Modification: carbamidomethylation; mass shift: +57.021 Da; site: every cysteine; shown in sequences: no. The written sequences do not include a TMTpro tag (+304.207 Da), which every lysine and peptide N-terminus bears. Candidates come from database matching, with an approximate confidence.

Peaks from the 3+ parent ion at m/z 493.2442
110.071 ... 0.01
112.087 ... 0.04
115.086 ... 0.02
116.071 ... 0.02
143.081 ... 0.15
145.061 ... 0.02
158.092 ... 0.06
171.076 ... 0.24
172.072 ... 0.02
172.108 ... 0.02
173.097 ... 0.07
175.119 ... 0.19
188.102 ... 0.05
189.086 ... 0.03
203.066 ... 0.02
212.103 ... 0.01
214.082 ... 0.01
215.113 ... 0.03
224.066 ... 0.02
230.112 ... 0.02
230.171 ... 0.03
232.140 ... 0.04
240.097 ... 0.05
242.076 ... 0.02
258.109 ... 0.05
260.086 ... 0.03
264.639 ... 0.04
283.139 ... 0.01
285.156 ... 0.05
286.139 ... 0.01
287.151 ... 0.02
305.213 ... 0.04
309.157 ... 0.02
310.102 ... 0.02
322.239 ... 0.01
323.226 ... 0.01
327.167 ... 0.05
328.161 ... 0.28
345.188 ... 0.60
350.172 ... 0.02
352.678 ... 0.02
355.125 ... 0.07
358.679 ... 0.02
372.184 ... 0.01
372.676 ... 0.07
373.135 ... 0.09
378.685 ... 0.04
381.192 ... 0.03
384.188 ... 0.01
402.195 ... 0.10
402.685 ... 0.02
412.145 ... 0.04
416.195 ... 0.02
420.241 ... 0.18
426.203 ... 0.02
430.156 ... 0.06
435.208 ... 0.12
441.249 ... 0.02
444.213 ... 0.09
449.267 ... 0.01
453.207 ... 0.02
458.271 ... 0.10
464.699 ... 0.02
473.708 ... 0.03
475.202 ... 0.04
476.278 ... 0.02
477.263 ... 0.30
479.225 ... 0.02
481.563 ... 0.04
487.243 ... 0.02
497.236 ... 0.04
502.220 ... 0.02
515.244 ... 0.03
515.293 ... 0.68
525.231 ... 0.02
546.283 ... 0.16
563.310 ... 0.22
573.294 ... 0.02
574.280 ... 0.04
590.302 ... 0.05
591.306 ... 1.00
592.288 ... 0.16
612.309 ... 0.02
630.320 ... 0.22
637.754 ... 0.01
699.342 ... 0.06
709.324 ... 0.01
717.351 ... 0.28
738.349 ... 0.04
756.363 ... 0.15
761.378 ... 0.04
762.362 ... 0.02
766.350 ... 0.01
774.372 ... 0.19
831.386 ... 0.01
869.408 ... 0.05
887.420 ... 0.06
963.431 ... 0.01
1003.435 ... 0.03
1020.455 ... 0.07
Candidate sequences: {"DGNP[Oxidation]GSDGLP[Oxidation]GR": "90%"}
Modified residues: oxidation on P4 and oxidation on P10 | Chemical formula: C53[13C]7H97N17[15N]2O24 | Monoisotopic mass: 1476.7129 Da | Precursor mass error: -1.5 ppm | From protein: Collagen alpha-1(III) chain (COL3A1, P02461) | Protein positions: 1013-1024 | Precursor neutral mass: 1476.711 Da
Explained peaks: 112.09: immonium R-NH3 | 143.08: P[Oxidation]G-CO internal | 145.06: GS internal | 158.09: y1-NH3 | 171.08: P[Oxidation]G internal | 172.07: GN internal | 173.10: y3 2+ | 175.12: y1 | 203.07: SD internal | 215.11: y2-NH3 | 232.14: y2 | 240.10: P[Oxidation]GS-H2O internal | 242.08: GSD-H2O internal | 258.11: P[Oxidation]GS internal | 260.09: GSD internal | 286.14: DGL internal | 305.21: intact tag | 328.16: y3-NH3 | 345.19: y3 | 350.17: y7-H2O 2+ | 373.14: P[Oxidation]GSD internal | 378.69: y8-H2O 2+ | 420.24: b1 | 430.16: P[Oxidation]GSDG internal | 435.21: y9-H2O 2+ | 441.25: y4-NH3 | 444.21: y9 2+ | 449.27: a2 | 458.27: y4 | 477.26: b2 | 487.24: precursor-H2O 3+ | 515.29: y5 | 563.31: a3 | 573.29: b3-H2O | 574.28: b3-NH3 | 591.31: b3 | 612.31: y6-H2O | 630.32: y6 | 699.34: y7-H2O | 717.35: y7 | 756.36: y8-H2O | 761.38: b5 | 774.37: y8 | 831.39: b6-NH3 | 869.41: y9-H2O | 887.42: y9 | 963.43: b7 | 1003.44: b8-NH3 | 1020.46: b8

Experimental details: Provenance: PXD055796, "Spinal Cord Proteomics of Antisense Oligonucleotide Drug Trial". Species: Homo sapiens. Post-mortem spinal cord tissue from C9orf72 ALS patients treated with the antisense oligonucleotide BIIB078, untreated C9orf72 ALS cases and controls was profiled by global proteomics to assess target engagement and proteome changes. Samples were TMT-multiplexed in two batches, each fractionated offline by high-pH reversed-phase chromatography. Digestion: trypsin. The fragmentation method was HCD, and the measurements were made on Orbitrap Astral.